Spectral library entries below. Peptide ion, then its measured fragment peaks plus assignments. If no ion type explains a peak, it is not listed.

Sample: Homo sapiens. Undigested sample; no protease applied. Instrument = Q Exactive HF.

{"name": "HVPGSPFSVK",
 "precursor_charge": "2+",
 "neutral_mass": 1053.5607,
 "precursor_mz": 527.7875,
 "mz_values": [84.08,110.07,120.08,129.10,130.09,147.11,209.14,217.13,228.17,237.13,242.11,245.13,314.15,332.16,333.21,431.23,486.23,559.33,573.27,577.34,646.35,664.37,721.39,800.43,818.44,917.51],
 "intensity_values": [26,35,6,39,2,5,99,1,4,68,2,2,1,2,2,1,3,1,3,12,2,3,2,5,100,2],
 "ann": ["imm. K-17","imm. H","imm. F","y1-18","y1-17","y1","a2","internal PF-28","y2-18","b2","internal PGS","internal PF","internal SPF-18","internal SPF","y3","internal PFSV","internal PGSPF","y5-18","internal PGSPFS","y5","y6-18","y6","y7","y8-18","y8","y9"]}
Estimated confidence: 0.99